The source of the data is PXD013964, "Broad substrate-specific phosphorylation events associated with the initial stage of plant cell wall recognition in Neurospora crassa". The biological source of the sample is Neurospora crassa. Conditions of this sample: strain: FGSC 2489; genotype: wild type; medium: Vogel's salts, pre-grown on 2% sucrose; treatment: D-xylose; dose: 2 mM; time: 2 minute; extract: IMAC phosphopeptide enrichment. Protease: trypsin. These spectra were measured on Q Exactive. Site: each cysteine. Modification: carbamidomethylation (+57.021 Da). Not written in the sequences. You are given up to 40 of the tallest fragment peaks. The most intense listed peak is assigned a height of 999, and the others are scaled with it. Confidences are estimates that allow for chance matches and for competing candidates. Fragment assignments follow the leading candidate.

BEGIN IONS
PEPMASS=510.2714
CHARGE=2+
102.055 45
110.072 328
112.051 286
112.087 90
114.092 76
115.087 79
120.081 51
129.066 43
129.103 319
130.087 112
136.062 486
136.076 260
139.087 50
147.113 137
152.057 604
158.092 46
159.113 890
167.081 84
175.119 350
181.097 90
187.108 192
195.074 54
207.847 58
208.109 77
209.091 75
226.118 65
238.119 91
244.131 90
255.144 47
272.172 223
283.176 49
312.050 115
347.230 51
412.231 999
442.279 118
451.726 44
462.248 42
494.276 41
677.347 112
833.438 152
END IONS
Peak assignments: {"147.113": "y1", "347.230": "y3", "677.347": "y6", "833.438": "y8", "187.108": "b2", "244.131": "b3", "129.103": "y1-H2O", "130.087": "y1-NH3", "226.118": "b3-H2O", "159.113": "a2", "102.055": "imm E"}
Top hit: SVGVSNETVK
Confidence: very strong
Chemical formula: C42H74N12O17
Error: -1.2 ppm
Bonds covered: 5 of 9
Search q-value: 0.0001
Organism: Neurospora crassa
Order taken from the database: S1-V2, S5-E7, T8-V9